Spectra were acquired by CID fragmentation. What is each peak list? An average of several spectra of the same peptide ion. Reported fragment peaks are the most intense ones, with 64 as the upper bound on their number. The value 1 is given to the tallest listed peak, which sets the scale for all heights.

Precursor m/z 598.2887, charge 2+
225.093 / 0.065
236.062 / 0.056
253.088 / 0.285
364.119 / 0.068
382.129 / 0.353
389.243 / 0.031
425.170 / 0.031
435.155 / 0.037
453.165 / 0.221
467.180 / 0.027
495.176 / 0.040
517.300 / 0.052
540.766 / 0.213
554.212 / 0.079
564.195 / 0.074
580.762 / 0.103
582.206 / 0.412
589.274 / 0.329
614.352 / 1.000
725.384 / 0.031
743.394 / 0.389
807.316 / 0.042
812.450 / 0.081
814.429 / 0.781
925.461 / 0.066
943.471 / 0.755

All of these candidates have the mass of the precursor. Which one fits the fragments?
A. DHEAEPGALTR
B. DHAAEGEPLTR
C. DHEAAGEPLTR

Choice A, DHEAEPGALTR.

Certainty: 99%
Ion assignments: y6 = 614.35, y8 = 814.43, y9 = 943.47, b5 = 582.21, y7 = 743.39, b3 = 382.13, p-H2O++ = 589.27, b2 = 253.09, b4 = 453.17, y10++ = 540.77, a5 = 554.21, b5-H2O = 564.20, b3-H2O = 364.12, y9-H2O = 925.46, a2 = 225.09, y5 = 517.30, b8 = 807.32, b4-H2O = 435.16, y7-H2O = 725.38, y3 = 389.24, a4 = 425.17, internal HEAE = 467.18